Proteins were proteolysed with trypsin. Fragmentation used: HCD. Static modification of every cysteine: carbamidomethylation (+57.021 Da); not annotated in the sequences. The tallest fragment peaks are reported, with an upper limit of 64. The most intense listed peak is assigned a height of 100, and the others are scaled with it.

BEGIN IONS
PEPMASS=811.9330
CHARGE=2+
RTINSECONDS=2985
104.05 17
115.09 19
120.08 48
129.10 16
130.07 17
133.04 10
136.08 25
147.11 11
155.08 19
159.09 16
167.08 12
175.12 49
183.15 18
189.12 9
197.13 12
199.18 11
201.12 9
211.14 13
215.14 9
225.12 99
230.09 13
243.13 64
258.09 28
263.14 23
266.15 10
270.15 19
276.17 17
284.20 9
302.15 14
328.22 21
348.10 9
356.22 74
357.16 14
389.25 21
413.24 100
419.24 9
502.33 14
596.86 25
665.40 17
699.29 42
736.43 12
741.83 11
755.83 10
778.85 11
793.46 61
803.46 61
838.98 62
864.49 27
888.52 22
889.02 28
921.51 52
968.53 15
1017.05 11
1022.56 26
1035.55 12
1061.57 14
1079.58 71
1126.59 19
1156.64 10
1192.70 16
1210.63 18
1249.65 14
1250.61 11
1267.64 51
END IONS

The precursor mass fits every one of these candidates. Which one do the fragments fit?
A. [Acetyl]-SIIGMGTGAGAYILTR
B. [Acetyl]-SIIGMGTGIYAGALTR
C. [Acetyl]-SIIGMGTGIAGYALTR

A

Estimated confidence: almost certain
Marked peaks:
Imm-M	104.05
Imm-Y	136.08
y1	175.12
a2	215.14
b2-H2O	225.12
b2	243.13
y2	276.17
internal IIG	284.20
internal IGM	302.15
a3	328.22
b3	356.22
y3	389.25
b4	413.24
y4	502.33
y5	665.40
y6	736.43
y7	793.46
y8	864.49
y9	921.51
y10	1022.56
y11-H2O	1061.57
y11	1079.58
y12	1210.63
y13-NH3	1250.61
y13	1267.64